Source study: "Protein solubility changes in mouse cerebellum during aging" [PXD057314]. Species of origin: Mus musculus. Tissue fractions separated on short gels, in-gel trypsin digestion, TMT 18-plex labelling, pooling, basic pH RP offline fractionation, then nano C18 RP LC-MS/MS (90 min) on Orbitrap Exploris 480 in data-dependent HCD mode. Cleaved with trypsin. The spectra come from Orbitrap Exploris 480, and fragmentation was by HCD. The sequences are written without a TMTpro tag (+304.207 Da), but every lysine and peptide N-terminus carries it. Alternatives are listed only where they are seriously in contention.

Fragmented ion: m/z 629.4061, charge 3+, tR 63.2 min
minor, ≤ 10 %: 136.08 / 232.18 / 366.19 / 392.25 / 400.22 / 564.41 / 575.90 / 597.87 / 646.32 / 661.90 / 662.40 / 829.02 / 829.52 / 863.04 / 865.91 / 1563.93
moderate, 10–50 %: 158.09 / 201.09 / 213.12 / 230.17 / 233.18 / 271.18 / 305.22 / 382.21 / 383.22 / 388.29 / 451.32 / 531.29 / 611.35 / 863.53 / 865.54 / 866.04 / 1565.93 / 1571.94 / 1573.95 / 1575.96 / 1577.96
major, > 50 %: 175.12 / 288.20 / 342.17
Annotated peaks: y1 at 451.32, y2 at 564.41, b1 at 392.25, b5(2+) at 597.87, b6(2+) at 661.90, intact tag at 305.22, b6(2+) iso1 at 662.40
Possible sequences:
- SLKEQQLK (confidence 90%)
Mods: only the fixed ones
Chemical formula: C66[13C]21H151N15[15N]6O23
Calculated mass: 1885.1818 Da
Mass error: +7.8 ppm
Source protein: F-BAR and double SH3 domains protein 2 (Fchsd2, Q3USJ8)
Protein positions: 121-128
Protein's organism: Mus musculus
Precursor neutral mass: 1885.196 Da